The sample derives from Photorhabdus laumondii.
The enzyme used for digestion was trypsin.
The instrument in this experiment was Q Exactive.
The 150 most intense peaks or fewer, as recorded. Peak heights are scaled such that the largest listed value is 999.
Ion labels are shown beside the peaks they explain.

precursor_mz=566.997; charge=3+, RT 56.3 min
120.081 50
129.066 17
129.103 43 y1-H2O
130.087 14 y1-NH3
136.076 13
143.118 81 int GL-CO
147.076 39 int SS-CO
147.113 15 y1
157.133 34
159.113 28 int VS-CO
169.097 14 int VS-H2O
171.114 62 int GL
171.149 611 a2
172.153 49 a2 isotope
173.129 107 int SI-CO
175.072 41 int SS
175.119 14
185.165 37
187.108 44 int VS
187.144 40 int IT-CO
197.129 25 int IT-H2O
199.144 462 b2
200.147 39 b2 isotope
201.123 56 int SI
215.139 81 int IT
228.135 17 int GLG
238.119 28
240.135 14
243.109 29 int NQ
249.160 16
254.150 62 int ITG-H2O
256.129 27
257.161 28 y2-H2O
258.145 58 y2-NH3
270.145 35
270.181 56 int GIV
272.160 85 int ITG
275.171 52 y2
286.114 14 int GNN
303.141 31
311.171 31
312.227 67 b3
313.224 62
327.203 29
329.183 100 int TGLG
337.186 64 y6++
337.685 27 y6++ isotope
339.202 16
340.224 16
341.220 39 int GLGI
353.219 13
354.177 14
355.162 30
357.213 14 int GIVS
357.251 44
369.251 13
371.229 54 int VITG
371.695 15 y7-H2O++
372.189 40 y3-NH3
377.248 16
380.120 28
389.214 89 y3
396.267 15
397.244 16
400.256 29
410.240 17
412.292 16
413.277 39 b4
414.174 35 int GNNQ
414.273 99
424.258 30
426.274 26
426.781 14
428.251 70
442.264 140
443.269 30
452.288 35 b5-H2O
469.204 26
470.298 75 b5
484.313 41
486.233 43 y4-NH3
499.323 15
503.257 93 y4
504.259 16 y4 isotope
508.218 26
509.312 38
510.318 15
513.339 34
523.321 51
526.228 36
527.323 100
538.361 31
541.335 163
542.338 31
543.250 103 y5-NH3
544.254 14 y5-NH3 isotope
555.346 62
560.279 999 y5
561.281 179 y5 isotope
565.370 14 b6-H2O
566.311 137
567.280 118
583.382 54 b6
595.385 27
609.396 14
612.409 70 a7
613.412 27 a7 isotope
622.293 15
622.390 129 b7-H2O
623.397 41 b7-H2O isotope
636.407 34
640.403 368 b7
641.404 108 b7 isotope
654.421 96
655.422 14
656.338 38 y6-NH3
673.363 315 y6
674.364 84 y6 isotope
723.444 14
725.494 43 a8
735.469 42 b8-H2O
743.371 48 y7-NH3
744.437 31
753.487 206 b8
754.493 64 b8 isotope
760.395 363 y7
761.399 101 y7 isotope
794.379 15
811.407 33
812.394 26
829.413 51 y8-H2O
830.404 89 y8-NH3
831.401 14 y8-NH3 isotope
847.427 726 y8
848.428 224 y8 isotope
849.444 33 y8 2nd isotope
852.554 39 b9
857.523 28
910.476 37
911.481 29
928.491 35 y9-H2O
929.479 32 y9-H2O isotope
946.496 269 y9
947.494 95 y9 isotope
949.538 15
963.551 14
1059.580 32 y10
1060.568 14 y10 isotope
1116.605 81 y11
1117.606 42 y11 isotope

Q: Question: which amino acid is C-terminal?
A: Residue: lysine (K).

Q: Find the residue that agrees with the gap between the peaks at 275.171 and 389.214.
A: Here the gap is 114.043, a match for asparagine (N) with its residue mass of 114.043.

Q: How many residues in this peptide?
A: Peptide length = 17 residues.

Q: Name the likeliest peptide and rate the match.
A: VVITGLGIVSSIGNNQK
Match probability: 99%
Not ruled out: nothing close

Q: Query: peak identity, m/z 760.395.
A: The identity of the m/z 760.395 peak is y7: the last 7 residues (SIGNNQK), charge 1+.

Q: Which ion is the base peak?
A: The signal at m/z 560.279 corresponds to y5, namely the last 5 residues (GNNQK), charge 1+.

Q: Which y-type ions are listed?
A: y1, y2, y3, y4, y5, y6, y7, y8, y9, y10 and y11.